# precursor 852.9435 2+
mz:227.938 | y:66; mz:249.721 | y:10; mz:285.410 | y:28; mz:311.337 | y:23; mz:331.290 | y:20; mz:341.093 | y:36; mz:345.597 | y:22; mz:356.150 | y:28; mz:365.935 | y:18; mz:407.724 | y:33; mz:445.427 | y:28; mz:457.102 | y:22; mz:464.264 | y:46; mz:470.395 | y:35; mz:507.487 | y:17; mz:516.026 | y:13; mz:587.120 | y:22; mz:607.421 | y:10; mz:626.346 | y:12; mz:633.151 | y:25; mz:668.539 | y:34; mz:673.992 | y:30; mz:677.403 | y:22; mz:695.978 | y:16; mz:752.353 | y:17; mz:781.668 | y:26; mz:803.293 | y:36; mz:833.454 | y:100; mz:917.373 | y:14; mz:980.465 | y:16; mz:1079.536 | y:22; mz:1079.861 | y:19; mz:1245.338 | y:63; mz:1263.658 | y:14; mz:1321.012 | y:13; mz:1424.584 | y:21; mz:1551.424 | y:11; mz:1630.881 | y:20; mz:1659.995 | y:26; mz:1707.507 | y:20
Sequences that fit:
1. N[Deamidated]LGGVAIVDLSLDDFR | moderate
Neutral mass: 1703.872 Da
Identified fragments:
mz:227.938 | y:66 | assignment:unassigned; mz:249.721 | y:10 | assignment:unassigned; mz:285.410 | y:28 | assignment:unassigned; mz:311.337 | y:23 | assignment:unassigned; mz:331.290 | y:20 | assignment:unassigned; mz:341.093 | y:36 | assignment:unassigned; mz:345.597 | y:22 | assignment:unassigned; mz:356.150 | y:28 | assignment:unassigned; mz:365.935 | y:18 | assignment:unassigned; mz:407.724 | y:33 | assignment:unassigned; mz:445.427 | y:28 | assignment:unassigned; mz:457.102 | y:22 | assignment:unassigned; mz:464.264 | y:46 | assignment:unassigned; mz:470.395 | y:35 | assignment:unassigned; mz:507.487 | y:17 | assignment:unassigned; mz:516.026 | y:13 | assignment:unassigned; mz:587.120 | y:22 | assignment:unassigned; mz:607.421 | y:10 | assignment:unassigned; mz:626.346 | y:12 | assignment:b7; mz:633.151 | y:25 | assignment:unassigned; mz:668.539 | y:34 | assignment:unassigned; mz:673.992 | y:30 | assignment:unassigned; mz:677.403 | y:22 | assignment:unassigned; mz:695.978 | y:16 | assignment:unassigned; mz:752.353 | y:17 | assignment:y6; mz:781.668 | y:26 | assignment:unassigned; mz:803.293 | y:36 | assignment:unassigned; mz:833.454 | y:100 | assignment:unassigned; mz:917.373 | y:14 | assignment:unassigned; mz:980.465 | y:16 | assignment:y8; mz:1079.536 | y:22 | assignment:y9; mz:1079.861 | y:19 | assignment:unassigned; mz:1245.338 | y:63 | assignment:unassigned; mz:1263.658 | y:14 | assignment:y11; mz:1321.012 | y:13 | assignment:unassigned; mz:1424.584 | y:21 | assignment:unassigned; mz:1551.424 | y:11 | assignment:unassigned; mz:1630.881 | y:20 | assignment:unassigned; mz:1659.995 | y:26 | assignment:unassigned; mz:1707.507 | y:20 | assignment:unassigned

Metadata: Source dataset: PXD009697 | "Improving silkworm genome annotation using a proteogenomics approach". This one is from Bombyx mori. The protease used was trypsin. Analysis was carried out on LTQ Orbitrap.